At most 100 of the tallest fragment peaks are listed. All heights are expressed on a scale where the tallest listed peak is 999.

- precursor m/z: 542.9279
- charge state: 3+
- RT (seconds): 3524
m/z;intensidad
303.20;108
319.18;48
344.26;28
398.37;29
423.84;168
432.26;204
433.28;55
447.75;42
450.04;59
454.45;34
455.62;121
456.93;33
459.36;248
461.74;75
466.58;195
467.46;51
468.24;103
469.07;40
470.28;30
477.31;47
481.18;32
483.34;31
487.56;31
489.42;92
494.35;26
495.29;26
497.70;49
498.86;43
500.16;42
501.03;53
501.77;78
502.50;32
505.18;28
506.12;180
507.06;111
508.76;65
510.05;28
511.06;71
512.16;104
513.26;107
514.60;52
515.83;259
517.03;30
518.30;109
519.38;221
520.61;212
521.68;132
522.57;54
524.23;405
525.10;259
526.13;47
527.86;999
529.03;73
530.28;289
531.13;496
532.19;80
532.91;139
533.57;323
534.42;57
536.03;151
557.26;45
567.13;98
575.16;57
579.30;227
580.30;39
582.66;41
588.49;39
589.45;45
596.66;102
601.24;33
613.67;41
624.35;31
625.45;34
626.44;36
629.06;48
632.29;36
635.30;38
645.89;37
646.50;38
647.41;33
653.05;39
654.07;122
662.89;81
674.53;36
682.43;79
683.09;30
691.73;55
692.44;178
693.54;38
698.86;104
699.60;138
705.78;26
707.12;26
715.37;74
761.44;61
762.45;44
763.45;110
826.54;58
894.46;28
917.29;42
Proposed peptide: EDIHTHMAIFEQR
Certainty: 99%
Molecular formula: C70H107N21O22S; Mass error: -0.1 ppm; Intensity explained: 17%; Cleavages seen: 7 of 12; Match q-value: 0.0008; Protein match: Ribosomal RNA-processing protein 7 (RRP7, P25368); Taxon: Saccharomyces cerevisiae; Measured neutral mass: 1625.762 Da; Residues whose order the peaks leave open: E1-H4, T5-H6, Q12-R13
Peak assignments:
mz,ion
303.20,y2
432.26,y3
433.28,y3 isotope
459.36,b8-H2O++
468.24,b8++
495.29,b4
567.13,y9++
579.30,y4
580.30,y4 isotope
654.07,b11-H2O++
662.89,b11++
692.44,y5
693.54,y5 isotope
763.45,y6
894.46,y7

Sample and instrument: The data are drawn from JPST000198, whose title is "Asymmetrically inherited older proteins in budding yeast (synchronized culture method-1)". Sampled organism(s): Saccharomyces cerevisiae. Sample conditions: material: daughter cells; treatment: alpha-factor synchronization; time: one cell cycle after G1 release; fraction: fraction 8. Enzyme used for proteolysis: trypsin. The spectra were recorded on LTQ Orbitrap. Fragments were measured at unit resolution, so match them within 0.5 m/z.